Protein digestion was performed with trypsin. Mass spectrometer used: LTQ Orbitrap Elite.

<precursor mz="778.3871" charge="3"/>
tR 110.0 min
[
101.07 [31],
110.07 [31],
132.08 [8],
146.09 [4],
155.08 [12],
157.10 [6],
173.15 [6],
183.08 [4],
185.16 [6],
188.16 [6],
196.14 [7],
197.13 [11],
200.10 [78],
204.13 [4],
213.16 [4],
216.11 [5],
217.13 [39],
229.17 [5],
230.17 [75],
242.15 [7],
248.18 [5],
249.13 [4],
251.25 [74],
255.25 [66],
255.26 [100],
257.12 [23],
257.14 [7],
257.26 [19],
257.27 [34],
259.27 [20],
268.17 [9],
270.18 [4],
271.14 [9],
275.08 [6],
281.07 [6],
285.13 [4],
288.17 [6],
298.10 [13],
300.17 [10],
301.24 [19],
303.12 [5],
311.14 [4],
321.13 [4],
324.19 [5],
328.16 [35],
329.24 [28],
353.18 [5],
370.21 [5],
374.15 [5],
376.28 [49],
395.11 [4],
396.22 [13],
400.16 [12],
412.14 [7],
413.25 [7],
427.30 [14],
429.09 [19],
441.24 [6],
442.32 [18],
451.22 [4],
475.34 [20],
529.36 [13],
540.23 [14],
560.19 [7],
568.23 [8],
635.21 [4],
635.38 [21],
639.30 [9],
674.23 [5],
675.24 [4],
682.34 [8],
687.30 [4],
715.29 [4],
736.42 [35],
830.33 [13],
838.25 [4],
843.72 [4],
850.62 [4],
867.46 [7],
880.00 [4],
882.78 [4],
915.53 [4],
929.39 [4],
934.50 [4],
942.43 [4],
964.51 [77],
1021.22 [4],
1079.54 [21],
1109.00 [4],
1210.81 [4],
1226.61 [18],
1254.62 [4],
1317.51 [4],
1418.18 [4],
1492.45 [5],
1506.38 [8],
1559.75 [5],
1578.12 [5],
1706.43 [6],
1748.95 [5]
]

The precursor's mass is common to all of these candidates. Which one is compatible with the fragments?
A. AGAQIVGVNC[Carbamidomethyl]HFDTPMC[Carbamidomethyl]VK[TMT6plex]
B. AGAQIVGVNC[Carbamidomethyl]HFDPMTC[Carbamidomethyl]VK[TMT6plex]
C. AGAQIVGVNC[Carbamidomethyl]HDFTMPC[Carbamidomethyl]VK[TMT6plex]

The peptide is AGAQIVGVNC[Carbamidomethyl]HFDPMTC[Carbamidomethyl]VK[TMT6plex] (B). The number of matched b and y ions is 11 for A, 13 for B and 9 for C.

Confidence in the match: 99%
Marked peaks: b3 at 200.10; y6 at 964.51; tag ion at 230.17; y1 at 376.28; b4 at 328.16; y4 at 736.42; a2 at 101.07; immonium H at 110.07; internal GAQ at 257.12; y3 at 635.38; y7 at 1079.54; y2 at 475.34; y8 at 1226.61; internal HFD at 400.16; a4 at 300.17; internal GVN at 271.14; y9^2 at 682.34; a5 at 413.25; internal NC[Carbamidomethyl]H at 412.14; y5 at 867.46; internal C[Carbamidomethyl]HFD at 560.19; b5 at 441.24; internal GAQI at 370.21; internal VNC[Carbamidomethyl] at 374.15; b12 at 1254.62; b4-17 at 311.14; internal IVG at 270.18